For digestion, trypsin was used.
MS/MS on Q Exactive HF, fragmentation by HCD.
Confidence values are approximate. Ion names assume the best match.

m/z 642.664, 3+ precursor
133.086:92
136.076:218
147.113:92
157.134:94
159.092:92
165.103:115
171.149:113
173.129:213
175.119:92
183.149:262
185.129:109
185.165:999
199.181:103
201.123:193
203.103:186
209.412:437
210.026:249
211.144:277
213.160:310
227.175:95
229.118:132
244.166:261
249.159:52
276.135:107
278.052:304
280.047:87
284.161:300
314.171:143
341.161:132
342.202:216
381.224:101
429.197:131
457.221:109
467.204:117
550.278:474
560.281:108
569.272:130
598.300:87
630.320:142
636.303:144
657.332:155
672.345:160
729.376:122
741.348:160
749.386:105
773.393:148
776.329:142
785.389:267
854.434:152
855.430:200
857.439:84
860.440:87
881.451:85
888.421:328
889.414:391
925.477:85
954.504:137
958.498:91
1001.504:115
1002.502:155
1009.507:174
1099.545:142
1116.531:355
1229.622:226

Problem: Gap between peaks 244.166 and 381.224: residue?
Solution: A gap of 137.058 fits histidine (H), residue mass 137.059.

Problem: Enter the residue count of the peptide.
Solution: 18 residues in total.

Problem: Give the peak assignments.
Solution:
imm(Y)	136.076
y1	147.113
imm(W)	159.092
a2	185.165
b2	213.160
y2	244.166
internal PGW	341.161
internal LDI	342.202
y3	381.224
internal PGWLD	569.272
y5-NH3	598.300
y6	672.345
y7	773.393
y14²⁺	785.389
y8	888.421
b9	925.477
y9	1001.504
y10	1116.531
y11	1229.622

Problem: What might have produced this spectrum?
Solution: LVSGPGWLDIDTGAYHPK
Confidence in the match: confident, 99%

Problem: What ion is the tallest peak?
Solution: m/z 185.165 corresponds to a2, i.e. the first 2 residues (LV), charge 1+, minus CO.